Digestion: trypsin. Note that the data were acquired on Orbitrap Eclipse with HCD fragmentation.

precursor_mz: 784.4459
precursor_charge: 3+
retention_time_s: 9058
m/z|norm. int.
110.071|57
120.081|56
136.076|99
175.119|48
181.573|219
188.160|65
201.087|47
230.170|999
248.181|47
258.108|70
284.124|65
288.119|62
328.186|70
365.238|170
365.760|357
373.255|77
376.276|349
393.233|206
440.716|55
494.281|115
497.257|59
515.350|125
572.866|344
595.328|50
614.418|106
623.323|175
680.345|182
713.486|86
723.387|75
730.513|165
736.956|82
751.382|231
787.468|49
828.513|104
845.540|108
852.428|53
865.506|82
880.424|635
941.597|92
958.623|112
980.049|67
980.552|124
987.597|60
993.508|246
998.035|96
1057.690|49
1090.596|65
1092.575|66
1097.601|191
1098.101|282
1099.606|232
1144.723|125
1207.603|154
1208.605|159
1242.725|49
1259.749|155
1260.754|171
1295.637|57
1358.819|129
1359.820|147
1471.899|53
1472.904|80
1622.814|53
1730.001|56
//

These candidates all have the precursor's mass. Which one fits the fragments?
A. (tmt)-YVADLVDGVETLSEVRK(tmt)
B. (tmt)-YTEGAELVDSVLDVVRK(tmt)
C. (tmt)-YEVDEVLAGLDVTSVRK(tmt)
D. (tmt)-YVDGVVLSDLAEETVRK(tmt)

B, peptide (tmt)-YTEGAELVDSVLDVVRK(tmt). Count the b and y ions that match: 3 for A, 21 for B, 3 for C and 3 for D.

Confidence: 99%
Interpreted peaks:
* 136.076 = imm Y
* 201.087 = int(AE)
* 230.170 = intact tag
* 258.108 = int(EGA)
* 288.119 = int(TEG)
* 328.186 = int(LVD)
* 365.238 = a1+
* 365.760 = y4++
* 376.276 = y1+
* 393.233 = b1+
* 494.281 = b2+
* 515.350 = y2-NH3+
* 572.866 = y8++
* 595.328 = a3+
* 614.418 = y3-NH3+
* 623.323 = b3+
* 680.345 = b4+
* 713.486 = y4-NH3+
* 723.387 = a5+
* 730.513 = y4+
* 751.382 = b5+
* 828.513 = y5-NH3+
* 845.540 = y5+
* 852.428 = a6+
* 880.424 = b6+
* 941.597 = y6-NH3+
* 958.623 = y6+
* 980.049 = y16++
* 980.552 = y16++ 13C
* 993.508 = b7+
* 1057.690 = y7+
* 1092.575 = b8+
* 1144.723 = y8+
* 1207.603 = b9+
* 1208.605 = b9+ 13C
* 1242.725 = y9-NH3+
* 1259.749 = y9+
* 1260.754 = y9+ 13C
* 1358.819 = y10+
* 1359.820 = y10+ 13C
* 1471.899 = y11+
* 1472.904 = y11+ 13C